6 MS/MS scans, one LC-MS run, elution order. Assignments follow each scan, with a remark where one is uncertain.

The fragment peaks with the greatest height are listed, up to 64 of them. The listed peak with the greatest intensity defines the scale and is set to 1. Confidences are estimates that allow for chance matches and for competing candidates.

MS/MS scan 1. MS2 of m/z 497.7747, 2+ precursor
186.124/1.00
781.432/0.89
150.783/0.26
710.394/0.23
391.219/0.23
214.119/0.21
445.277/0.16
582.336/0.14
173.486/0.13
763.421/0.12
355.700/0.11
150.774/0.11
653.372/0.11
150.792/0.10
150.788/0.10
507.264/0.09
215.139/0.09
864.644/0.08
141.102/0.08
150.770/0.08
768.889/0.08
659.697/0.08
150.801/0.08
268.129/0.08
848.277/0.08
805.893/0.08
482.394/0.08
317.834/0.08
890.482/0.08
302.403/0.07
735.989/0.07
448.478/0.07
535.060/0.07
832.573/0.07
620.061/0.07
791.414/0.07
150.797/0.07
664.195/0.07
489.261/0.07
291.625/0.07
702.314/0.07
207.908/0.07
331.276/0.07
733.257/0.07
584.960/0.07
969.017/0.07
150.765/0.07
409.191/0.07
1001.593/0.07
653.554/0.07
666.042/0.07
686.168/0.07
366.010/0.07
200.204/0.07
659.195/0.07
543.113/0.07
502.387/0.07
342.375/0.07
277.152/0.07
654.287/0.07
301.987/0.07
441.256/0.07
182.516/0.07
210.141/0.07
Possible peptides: {"NVAGAHGLGAK": "confident, 99%"}
Assigned peaks:
186.124/1.00 "a2"
781.432/0.89 "y9"
150.783/0.26 "n/a"
710.394/0.23 "y8"
391.219/0.23 "y9 2+"
214.119/0.21 "b2"
445.277/0.16 "y5"
582.336/0.14 "y6"
173.486/0.13 "n/a"
763.421/0.12 "n/a"
355.700/0.11 "y8 2+"
150.774/0.11 "n/a"
653.372/0.11 "y7"
150.792/0.10 "n/a"
150.788/0.10 "n/a"
507.264/0.09 "n/a"
215.139/0.09 "n/a"
864.644/0.08 "n/a"
141.102/0.08 "n/a"
150.770/0.08 "n/a"
768.889/0.08 "n/a"
659.697/0.08 "n/a"
150.801/0.08 "n/a"
268.129/0.08 "b3-NH3"
848.277/0.08 "n/a"
805.893/0.08 "n/a"
482.394/0.08 "n/a"
317.834/0.08 "n/a"
890.482/0.08 "n/a"
302.403/0.07 "n/a"
735.989/0.07 "n/a"
448.478/0.07 "n/a"
535.060/0.07 "n/a"
832.573/0.07 "n/a"
620.061/0.07 "n/a"
791.414/0.07 "n/a"
150.797/0.07 "n/a"
664.195/0.07 "n/a"
489.261/0.07 "p-NH3 2+"
291.625/0.07 "n/a"
702.314/0.07 "n/a"
207.908/0.07 "n/a"
331.276/0.07 "n/a"
733.257/0.07 "n/a"
584.960/0.07 "n/a"
969.017/0.07 "n/a"
150.765/0.07 "n/a"
409.191/0.07 "n/a"
1001.593/0.07 "n/a"
653.554/0.07 "n/a"
666.042/0.07 "n/a"
686.168/0.07 "n/a"
366.010/0.07 "n/a"
200.204/0.07 "n/a"
659.195/0.07 "n/a"
543.113/0.07 "n/a"
502.387/0.07 "n/a"
342.375/0.07 "n/a"
277.152/0.07 "n/a"
654.287/0.07 "n/a"
301.987/0.07 "n/a"
441.256/0.07 "n/a"
182.516/0.07 "n/a"
210.141/0.07 "n/a"

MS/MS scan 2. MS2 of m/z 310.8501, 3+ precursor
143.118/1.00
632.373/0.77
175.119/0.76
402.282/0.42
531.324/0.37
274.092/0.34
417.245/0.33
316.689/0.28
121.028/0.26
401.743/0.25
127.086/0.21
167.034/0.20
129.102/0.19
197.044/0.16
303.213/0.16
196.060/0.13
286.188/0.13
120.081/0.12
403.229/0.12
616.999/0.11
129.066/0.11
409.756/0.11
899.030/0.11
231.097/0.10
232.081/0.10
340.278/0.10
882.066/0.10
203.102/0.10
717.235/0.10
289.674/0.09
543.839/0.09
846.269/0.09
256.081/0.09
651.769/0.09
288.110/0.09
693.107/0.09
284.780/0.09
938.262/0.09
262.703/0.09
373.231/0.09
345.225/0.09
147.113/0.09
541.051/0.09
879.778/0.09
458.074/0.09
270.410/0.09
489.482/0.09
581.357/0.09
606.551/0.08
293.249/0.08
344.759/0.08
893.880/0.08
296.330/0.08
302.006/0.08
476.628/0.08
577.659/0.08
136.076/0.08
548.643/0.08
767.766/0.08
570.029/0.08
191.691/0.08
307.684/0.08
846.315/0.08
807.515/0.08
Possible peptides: {"GAGITEVKR": "confident, 99%"}
Assigned peaks:
143.118/1.00 "n/a"
632.373/0.77 "y5"
175.119/0.76 "y1"
402.282/0.42 "y3"
531.324/0.37 "y4"
274.092/0.34 "n/a"
417.245/0.33 "n/a"
316.689/0.28 "y5 2+"
121.028/0.26 "n/a"
401.743/0.25 "y7 2+"
127.086/0.21 "n/a"
167.034/0.20 "n/a"
129.102/0.19 "n/a"
197.044/0.16 "n/a"
303.213/0.16 "y2"
196.060/0.13 "n/a"
286.188/0.13 "y2-NH3"
120.081/0.12 "n/a"
403.229/0.12 "n/a"
616.999/0.11 "n/a"
129.066/0.11 "b2"
409.756/0.11 "n/a"
899.030/0.11 "n/a"
231.097/0.10 "n/a"
232.081/0.10 "n/a"
340.278/0.10 "n/a"
882.066/0.10 "n/a"
203.102/0.10 "n/a"
717.235/0.10 "n/a"
289.674/0.09 "n/a"
543.839/0.09 "n/a"
846.269/0.09 "n/a"
256.081/0.09 "n/a"
651.769/0.09 "n/a"
288.110/0.09 "n/a"
693.107/0.09 "n/a"
284.780/0.09 "n/a"
938.262/0.09 "n/a"
262.703/0.09 "n/a"
373.231/0.09 "y6 2+"
345.225/0.09 "n/a"
147.113/0.09 "n/a"
541.051/0.09 "n/a"
879.778/0.09 "n/a"
458.074/0.09 "n/a"
270.410/0.09 "n/a"
489.482/0.09 "n/a"
581.357/0.09 "n/a"
606.551/0.08 "n/a"
293.249/0.08 "n/a"
344.759/0.08 "n/a"
893.880/0.08 "n/a"
296.330/0.08 "n/a"
302.006/0.08 "n/a"
476.628/0.08 "n/a"
577.659/0.08 "n/a"
136.076/0.08 "n/a"
548.643/0.08 "n/a"
767.766/0.08 "n/a"
570.029/0.08 "n/a"
191.691/0.08 "n/a"
307.684/0.08 "y5-H2O 2+"
846.315/0.08 "n/a"
807.515/0.08 "n/a"

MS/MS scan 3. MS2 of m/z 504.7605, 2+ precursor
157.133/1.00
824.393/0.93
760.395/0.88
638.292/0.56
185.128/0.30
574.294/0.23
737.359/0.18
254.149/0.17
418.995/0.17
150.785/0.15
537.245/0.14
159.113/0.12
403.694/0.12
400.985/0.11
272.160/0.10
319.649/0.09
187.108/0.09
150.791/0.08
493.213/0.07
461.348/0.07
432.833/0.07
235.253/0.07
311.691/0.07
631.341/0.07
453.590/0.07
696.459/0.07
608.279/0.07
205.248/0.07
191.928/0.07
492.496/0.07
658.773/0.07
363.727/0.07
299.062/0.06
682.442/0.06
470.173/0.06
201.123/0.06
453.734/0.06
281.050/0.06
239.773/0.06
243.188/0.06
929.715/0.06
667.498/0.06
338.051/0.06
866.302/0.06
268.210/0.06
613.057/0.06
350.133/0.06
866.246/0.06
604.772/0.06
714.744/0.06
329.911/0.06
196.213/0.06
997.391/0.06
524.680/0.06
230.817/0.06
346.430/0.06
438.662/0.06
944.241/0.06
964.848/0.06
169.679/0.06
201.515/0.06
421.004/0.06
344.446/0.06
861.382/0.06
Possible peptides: {"AISVTQM(ox)SR": "confident, 99%"}
Assigned peaks:
157.133/1.00 "a2"
824.393/0.93 "y7"
760.395/0.88 "y7-CH4SO"
638.292/0.56 "y5"
185.128/0.30 "b2"
574.294/0.23 "y5-CH4SO"
737.359/0.18 "y6"
254.149/0.17 "b3-H2O"
418.995/0.17 "n/a"
150.785/0.15 "n/a"
537.245/0.14 "y4"
159.113/0.12 "SV-CO internal"
403.694/0.12 "y7-H2O 2+"
400.985/0.11 "n/a"
272.160/0.10 "b3"
319.649/0.09 "y5 2+"
187.108/0.09 "SV internal"
150.791/0.08 "n/a"
493.213/0.07 "n/a"
461.348/0.07 "n/a"
432.833/0.07 "n/a"
235.253/0.07 "n/a"
311.691/0.07 "n/a"
631.341/0.07 "n/a"
453.590/0.07 "n/a"
696.459/0.07 "n/a"
608.279/0.07 "n/a"
205.248/0.07 "n/a"
191.928/0.07 "n/a"
492.496/0.07 "n/a"
658.773/0.07 "n/a"
363.727/0.07 "n/a"
299.062/0.06 "n/a"
682.442/0.06 "n/a"
470.173/0.06 "n/a"
201.123/0.06 "IS internal"
453.734/0.06 "n/a"
281.050/0.06 "n/a"
239.773/0.06 "n/a"
243.188/0.06 "n/a"
929.715/0.06 "n/a"
667.498/0.06 "n/a"
338.051/0.06 "n/a"
866.302/0.06 "n/a"
268.210/0.06 "n/a"
613.057/0.06 "n/a"
350.133/0.06 "n/a"
866.246/0.06 "n/a"
604.772/0.06 "n/a"
714.744/0.06 "n/a"
329.911/0.06 "n/a"
196.213/0.06 "n/a"
997.391/0.06 "n/a"
524.680/0.06 "n/a"
230.817/0.06 "n/a"
346.430/0.06 "n/a"
438.662/0.06 "n/a"
944.241/0.06 "n/a"
964.848/0.06 "n/a"
169.679/0.06 "n/a"
201.515/0.06 "n/a"
421.004/0.06 "n/a"
344.446/0.06 "n/a"
861.382/0.06 "n/a"

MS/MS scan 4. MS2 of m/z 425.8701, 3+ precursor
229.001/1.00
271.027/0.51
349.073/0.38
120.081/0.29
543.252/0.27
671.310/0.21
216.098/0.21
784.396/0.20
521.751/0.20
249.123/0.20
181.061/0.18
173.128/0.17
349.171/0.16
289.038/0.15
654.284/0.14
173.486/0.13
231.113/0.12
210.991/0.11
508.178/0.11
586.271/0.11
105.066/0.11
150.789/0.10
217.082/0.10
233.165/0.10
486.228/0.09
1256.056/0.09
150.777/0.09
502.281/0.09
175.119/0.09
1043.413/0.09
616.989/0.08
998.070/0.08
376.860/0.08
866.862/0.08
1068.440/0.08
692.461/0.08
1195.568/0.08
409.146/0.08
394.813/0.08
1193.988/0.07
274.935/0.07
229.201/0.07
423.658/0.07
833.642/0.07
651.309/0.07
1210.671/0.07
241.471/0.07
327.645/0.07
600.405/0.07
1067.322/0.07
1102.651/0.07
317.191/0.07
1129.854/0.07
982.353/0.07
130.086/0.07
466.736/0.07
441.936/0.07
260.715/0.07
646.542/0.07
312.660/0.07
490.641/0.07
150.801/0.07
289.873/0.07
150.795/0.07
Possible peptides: {"SQEFLQGHSDK": "confident, 99%"}
Assigned peaks:
229.001/1.00 "n/a"
271.027/0.51 "n/a"
349.073/0.38 "n/a"
120.081/0.29 "F immonium"
543.252/0.27 "y5"
671.310/0.21 "y6"
216.098/0.21 "b2"
784.396/0.20 "y7"
521.751/0.20 "y9-H2O 2+"
249.123/0.20 "n/a"
181.061/0.18 "n/a"
173.128/0.17 "n/a"
349.171/0.16 "y3"
289.038/0.15 "n/a"
654.284/0.14 "y6-NH3"
173.486/0.13 "n/a"
231.113/0.12 "n/a"
210.991/0.11 "n/a"
508.178/0.11 "n/a"
586.271/0.11 "y10-NH3 2+"
105.066/0.11 "n/a"
150.789/0.10 "n/a"
217.082/0.10 "n/a"
233.165/0.10 "n/a"
486.228/0.09 "y4"
1256.056/0.09 "n/a"
150.777/0.09 "n/a"
502.281/0.09 "n/a"
175.119/0.09 "n/a"
1043.413/0.09 "n/a"
616.989/0.08 "n/a"
998.070/0.08 "n/a"
376.860/0.08 "n/a"
866.862/0.08 "n/a"
1068.440/0.08 "n/a"
692.461/0.08 "n/a"
1195.568/0.08 "n/a"
409.146/0.08 "n/a"
394.813/0.08 "n/a"
1193.988/0.07 "n/a"
274.935/0.07 "n/a"
229.201/0.07 "n/a"
423.658/0.07 "n/a"
833.642/0.07 "n/a"
651.309/0.07 "n/a"
1210.671/0.07 "n/a"
241.471/0.07 "n/a"
327.645/0.07 "y6-NH3 2+"
600.405/0.07 "n/a"
1067.322/0.07 "n/a"
1102.651/0.07 "n/a"
317.191/0.07 "n/a"
1129.854/0.07 "n/a"
982.353/0.07 "n/a"
130.086/0.07 "y1-NH3"
466.736/0.07 "n/a"
441.936/0.07 "n/a"
260.715/0.07 "n/a"
646.542/0.07 "n/a"
312.660/0.07 "n/a"
490.641/0.07 "n/a"
150.801/0.07 "n/a"
289.873/0.07 "n/a"
150.795/0.07 "n/a"

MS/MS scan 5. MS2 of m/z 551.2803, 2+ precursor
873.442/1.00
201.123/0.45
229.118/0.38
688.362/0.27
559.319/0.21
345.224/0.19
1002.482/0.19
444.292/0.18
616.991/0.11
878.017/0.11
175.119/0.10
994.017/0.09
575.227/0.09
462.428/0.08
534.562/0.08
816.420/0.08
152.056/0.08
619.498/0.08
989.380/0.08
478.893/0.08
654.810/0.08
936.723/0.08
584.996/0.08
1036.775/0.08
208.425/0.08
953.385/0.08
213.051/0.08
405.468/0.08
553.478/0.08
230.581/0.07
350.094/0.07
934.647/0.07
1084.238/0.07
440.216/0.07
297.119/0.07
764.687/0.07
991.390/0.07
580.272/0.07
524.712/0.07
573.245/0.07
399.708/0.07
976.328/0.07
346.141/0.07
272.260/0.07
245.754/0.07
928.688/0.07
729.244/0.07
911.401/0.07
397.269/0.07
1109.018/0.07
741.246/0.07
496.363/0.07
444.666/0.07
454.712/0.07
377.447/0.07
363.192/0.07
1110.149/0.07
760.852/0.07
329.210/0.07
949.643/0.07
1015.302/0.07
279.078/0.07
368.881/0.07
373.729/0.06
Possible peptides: {"VEGQEDVAVR": "confident, 99%"}
Assigned peaks:
873.442/1.00 "y8"
201.123/0.45 "a2"
229.118/0.38 "b2"
688.362/0.27 "y6"
559.319/0.21 "y5"
345.224/0.19 "y3"
1002.482/0.19 "y9"
444.292/0.18 "y4"
616.991/0.11 "n/a"
878.017/0.11 "n/a"
175.119/0.10 "y1"
994.017/0.09 "n/a"
575.227/0.09 "n/a"
462.428/0.08 "n/a"
534.562/0.08 "n/a"
816.420/0.08 "y7"
152.056/0.08 "n/a"
619.498/0.08 "n/a"
989.380/0.08 "n/a"
478.893/0.08 "n/a"
654.810/0.08 "n/a"
936.723/0.08 "n/a"
584.996/0.08 "n/a"
1036.775/0.08 "n/a"
208.425/0.08 "n/a"
953.385/0.08 "n/a"
213.051/0.08 "n/a"
405.468/0.08 "n/a"
553.478/0.08 "n/a"
230.581/0.07 "n/a"
350.094/0.07 "n/a"
934.647/0.07 "n/a"
1084.238/0.07 "n/a"
440.216/0.07 "n/a"
297.119/0.07 "n/a"
764.687/0.07 "n/a"
991.390/0.07 "n/a"
580.272/0.07 "n/a"
524.712/0.07 "n/a"
573.245/0.07 "n/a"
399.708/0.07 "y7-H2O 2+"
976.328/0.07 "n/a"
346.141/0.07 "n/a"
272.260/0.07 "n/a"
245.754/0.07 "n/a"
928.688/0.07 "n/a"
729.244/0.07 "n/a"
911.401/0.07 "n/a"
397.269/0.07 "n/a"
1109.018/0.07 "n/a"
741.246/0.07 "n/a"
496.363/0.07 "n/a"
444.666/0.07 "n/a"
454.712/0.07 "n/a"
377.447/0.07 "n/a"
363.192/0.07 "n/a"
1110.149/0.07 "n/a"
760.852/0.07 "n/a"
329.210/0.07 "n/a"
949.643/0.07 "n/a"
1015.302/0.07 "n/a"
279.078/0.07 "n/a"
368.881/0.07 "n/a"
373.729/0.06 "n/a"

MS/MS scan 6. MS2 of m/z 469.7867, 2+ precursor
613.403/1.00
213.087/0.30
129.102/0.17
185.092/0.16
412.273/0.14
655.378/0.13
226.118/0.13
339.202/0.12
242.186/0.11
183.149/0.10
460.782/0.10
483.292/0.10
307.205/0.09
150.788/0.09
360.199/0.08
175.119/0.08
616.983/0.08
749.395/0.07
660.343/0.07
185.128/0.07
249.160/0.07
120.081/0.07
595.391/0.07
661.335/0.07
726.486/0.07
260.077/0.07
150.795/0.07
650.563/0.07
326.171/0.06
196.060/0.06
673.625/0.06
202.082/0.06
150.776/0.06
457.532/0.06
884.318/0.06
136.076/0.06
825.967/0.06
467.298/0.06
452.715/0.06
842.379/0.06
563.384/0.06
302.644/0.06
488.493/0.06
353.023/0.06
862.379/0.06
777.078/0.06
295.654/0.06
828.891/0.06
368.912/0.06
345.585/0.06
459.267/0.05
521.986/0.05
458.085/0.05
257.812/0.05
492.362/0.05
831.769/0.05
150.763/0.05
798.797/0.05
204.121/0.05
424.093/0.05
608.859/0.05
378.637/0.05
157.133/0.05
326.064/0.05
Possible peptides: {"DPIPQLKK": "likely, 80%", "something unlisted": "unlikely, 20%"}
Assigned peaks:
613.403/1.00 "y5"
213.087/0.30 "b2"
129.102/0.17 "y1-H2O"
185.092/0.16 "a2"
412.273/0.14 "y7 2+"
655.378/0.13 "n/a"
226.118/0.13 "n/a"
339.202/0.12 "IPQ internal"
242.186/0.11 "n/a"
183.149/0.10 "n/a"
460.782/0.10 "p-H2O 2+"
483.292/0.10 "n/a"
307.205/0.09 "y5 2+"
150.788/0.09 "n/a"
360.199/0.08 "n/a"
175.119/0.08 "n/a"
616.983/0.08 "n/a"
749.395/0.07 "n/a"
660.343/0.07 "n/a"
185.128/0.07 "n/a"
249.160/0.07 "n/a"
120.081/0.07 "n/a"
595.391/0.07 "n/a"
661.335/0.07 "n/a"
726.486/0.07 "y6"
260.077/0.07 "n/a"
150.795/0.07 "n/a"
650.563/0.07 "n/a"
326.171/0.06 "b3"
196.060/0.06 "n/a"
673.625/0.06 "n/a"
202.082/0.06 "n/a"
150.776/0.06 "n/a"
457.532/0.06 "n/a"
884.318/0.06 "n/a"
136.076/0.06 "n/a"
825.967/0.06 "n/a"
467.298/0.06 "PQLK internal"
452.715/0.06 "n/a"
842.379/0.06 "n/a"
563.384/0.06 "n/a"
302.644/0.06 "n/a"
488.493/0.06 "n/a"
353.023/0.06 "n/a"
862.379/0.06 "n/a"
777.078/0.06 "n/a"
295.654/0.06 "n/a"
828.891/0.06 "n/a"
368.912/0.06 "n/a"
345.585/0.06 "n/a"
459.267/0.05 "n/a"
521.986/0.05 "n/a"
458.085/0.05 "n/a"
257.812/0.05 "n/a"
492.362/0.05 "n/a"
831.769/0.05 "n/a"
150.763/0.05 "n/a"
798.797/0.05 "n/a"
204.121/0.05 "n/a"
424.093/0.05 "n/a"
608.859/0.05 "n/a"
378.637/0.05 "n/a"
157.133/0.05 "n/a"
326.064/0.05 "n/a"

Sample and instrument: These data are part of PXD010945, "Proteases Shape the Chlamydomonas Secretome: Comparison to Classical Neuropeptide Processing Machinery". Taxonomy: Chlamydomonas reinhardtii. Sample details: material: soluble secretome of mating gametes; extract: SDS-PAGE gel slice, tryptic digest. The proteins were cleaved with trypsin. The mass spectrometer was Orbitrap Fusion.